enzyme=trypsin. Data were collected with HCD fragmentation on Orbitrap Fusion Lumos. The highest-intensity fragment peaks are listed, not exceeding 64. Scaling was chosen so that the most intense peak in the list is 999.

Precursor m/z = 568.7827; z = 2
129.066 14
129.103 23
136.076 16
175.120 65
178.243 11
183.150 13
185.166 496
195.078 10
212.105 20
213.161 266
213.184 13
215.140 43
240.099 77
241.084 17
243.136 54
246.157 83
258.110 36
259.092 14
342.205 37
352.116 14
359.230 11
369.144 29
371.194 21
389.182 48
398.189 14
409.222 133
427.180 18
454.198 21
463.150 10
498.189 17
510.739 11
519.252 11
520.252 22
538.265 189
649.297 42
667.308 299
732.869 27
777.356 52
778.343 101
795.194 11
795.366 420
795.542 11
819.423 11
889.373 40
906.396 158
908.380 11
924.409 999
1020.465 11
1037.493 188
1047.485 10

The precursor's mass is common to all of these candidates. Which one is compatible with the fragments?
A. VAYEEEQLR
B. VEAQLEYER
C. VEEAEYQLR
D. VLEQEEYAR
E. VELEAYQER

Choose D, VLEQEEYAR.

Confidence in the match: very high
Fragment assignments:
imm. Y 136.076
y1 175.120
a2 185.166
b2 213.161
int(LE-28) 215.140
int(EQ-18) 240.099
int(EE-18) 241.084
int(LE) 243.136
y2 246.157
int(EQ) 258.110
int(EE) 259.092
b3 342.205
int(LEQ) 371.194
y6-18^2 389.182
y6^2 398.189
y3 409.222
y7-17^2 454.198
y8-17^2 510.739
y8^2 519.252
y4-18 520.252
y4 538.265
y5-18 649.297
y5 667.308
y6-18 777.356
y6-17 778.343
y6 795.366
y7-18 906.396
y7 924.409
y8-17 1020.465
y8 1037.493